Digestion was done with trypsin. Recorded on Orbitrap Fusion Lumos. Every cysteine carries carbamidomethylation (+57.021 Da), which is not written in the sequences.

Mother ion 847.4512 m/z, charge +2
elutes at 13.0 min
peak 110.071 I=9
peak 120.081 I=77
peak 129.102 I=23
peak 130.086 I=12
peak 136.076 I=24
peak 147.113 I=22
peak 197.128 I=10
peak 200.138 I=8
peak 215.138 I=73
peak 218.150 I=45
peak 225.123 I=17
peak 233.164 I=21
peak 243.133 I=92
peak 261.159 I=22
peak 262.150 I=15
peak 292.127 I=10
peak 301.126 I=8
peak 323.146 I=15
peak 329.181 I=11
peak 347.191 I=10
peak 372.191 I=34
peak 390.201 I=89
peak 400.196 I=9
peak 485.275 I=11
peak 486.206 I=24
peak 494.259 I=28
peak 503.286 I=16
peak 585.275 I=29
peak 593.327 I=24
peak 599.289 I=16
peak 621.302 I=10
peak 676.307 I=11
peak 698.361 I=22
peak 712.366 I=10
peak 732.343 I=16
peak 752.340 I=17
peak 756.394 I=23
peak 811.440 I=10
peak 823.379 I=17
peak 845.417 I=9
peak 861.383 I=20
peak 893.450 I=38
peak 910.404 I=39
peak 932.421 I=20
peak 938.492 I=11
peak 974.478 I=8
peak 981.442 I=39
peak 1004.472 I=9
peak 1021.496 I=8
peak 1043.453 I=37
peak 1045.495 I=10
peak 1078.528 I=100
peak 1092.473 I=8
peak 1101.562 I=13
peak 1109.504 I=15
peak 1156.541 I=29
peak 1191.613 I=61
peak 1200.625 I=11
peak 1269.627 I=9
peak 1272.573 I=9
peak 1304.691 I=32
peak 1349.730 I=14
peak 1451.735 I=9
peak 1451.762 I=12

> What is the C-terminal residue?
Lysine (K)

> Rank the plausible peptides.
* ELFLLGQHYVFEAK (confident)

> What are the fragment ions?
y9 1078.528, b2 243.133, b3 390.201, F immonium 120.081, a2 215.138, y10 1191.613, y2 218.150, y7 893.450, b3-H2O 372.191, y11 1304.691, y4 494.259, int GQHY 486.206, y5 593.327, Y immonium 136.076, y6 756.394, y1-H2O 129.102, y1 147.113, int LF 261.159, int LF-CO 233.164, b2-H2O 225.123, b4 503.286, int GQH 323.146, b9 1101.562, y1-NH3 130.086, y12 1451.762, b10 1200.625, b4-H2O 485.275, y3-H2O 329.181, b8 938.492, y3 347.191, int HYV 400.196, H immonium 110.071, y8-NH3 1004.472, int HY 301.126, y8 1021.496, y2-H2O 200.138
Probable second peptide in the scan: AFNTDHQTQLLYQASAMMVESR (3+), giving y2 262.150, y5 621.302, y6 752.340, y7 823.379, y8 910.404, y9 981.442, b9 1043.453, y10 1109.504, b10 1156.541, y11 1272.573